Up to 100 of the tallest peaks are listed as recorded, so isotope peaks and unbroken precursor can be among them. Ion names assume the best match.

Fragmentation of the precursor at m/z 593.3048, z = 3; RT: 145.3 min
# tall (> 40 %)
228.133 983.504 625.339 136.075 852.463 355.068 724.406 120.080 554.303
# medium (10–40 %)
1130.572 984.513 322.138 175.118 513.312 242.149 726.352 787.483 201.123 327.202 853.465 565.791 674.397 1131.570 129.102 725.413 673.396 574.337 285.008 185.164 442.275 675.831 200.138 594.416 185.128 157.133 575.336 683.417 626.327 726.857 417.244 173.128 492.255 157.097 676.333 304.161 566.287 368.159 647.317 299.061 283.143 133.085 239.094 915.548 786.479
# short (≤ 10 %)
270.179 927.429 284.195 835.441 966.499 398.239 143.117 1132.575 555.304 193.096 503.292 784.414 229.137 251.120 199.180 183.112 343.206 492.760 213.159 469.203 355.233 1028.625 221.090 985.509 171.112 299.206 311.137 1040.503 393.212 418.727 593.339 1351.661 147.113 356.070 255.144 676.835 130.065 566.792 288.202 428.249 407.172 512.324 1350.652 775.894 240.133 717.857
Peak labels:
- 120.080: F immonium
- 136.075: Y immonium
- 143.117: internal VA-CO
- 171.112: internal VA
- 173.128: internal VT-CO
- 175.118: y1
- 183.112: internal VT-H2O
- 185.164: internal LV-CO
- 193.096: internal GY-CO
- 200.138: a2
- 201.123: internal VT
- 213.159: internal LV
- 221.090: internal GY
- 228.133: b2
- 229.137: b2 iso1
- 283.143: internal YF-CO
- 299.206: a3
- 304.161: y2
- 311.137: internal YF
- 322.138: internal TGY
- 327.202: b3
- 368.159: internal GYF
- 407.172: internal FMQ
- 417.244: y3
- 428.249: b4
- 469.203: internal TGYF
- 492.255: y8 2+
- 492.760: y8 2+ iso1
- 554.303: y4
- 555.304: y4 iso1
- 565.791: y9 2+
- 566.287: y9 2+ iso1
- 566.792: y9 2+ iso2
- 625.339: y5
- 647.317: y10 2+
- 675.831: y11 2+
- 676.333: y11 2+ iso1
- 676.835: y11 2+ iso2
- 724.406: y6
- 725.413: y6 iso1
- 726.352: y12 2+
- 726.857: y12 2+ iso1
- 775.894: y13 2+
- 835.441: y7-NH3
- 852.463: y7
- 853.465: y7 iso1
- 983.504: y8
- 984.513: y8 iso1
- 985.509: y8 iso2
- 1130.572: y9
- 1131.570: y9 iso1
- 1132.575: y9 iso2
- 1350.652: y11
- 1351.661: y11 iso1
Leading candidate: [+43.0058]-ALVTGYFMQVAHLER
Posterior probability: 99%
Theoretical neutral mass: 1776.8981 Da
Share of listed intensity explained: 66%
Bonds covered: 13 of 14
Protein match: ATP-dependent RNA helicase DHX15 (DHX15, O43143)
Residues: 692-706
Protein's organism: Homo sapiens
Precursor neutral mass: 1776.893 Da

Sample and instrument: Sample species: Homo sapiens. Sample conditions: run type: fraction series; strain: HEK293; material: cells; dose: 1 mg peptide; fraction: 03. The digesting enzyme was trypsin. The spectra were recorded with HCD fragmentation.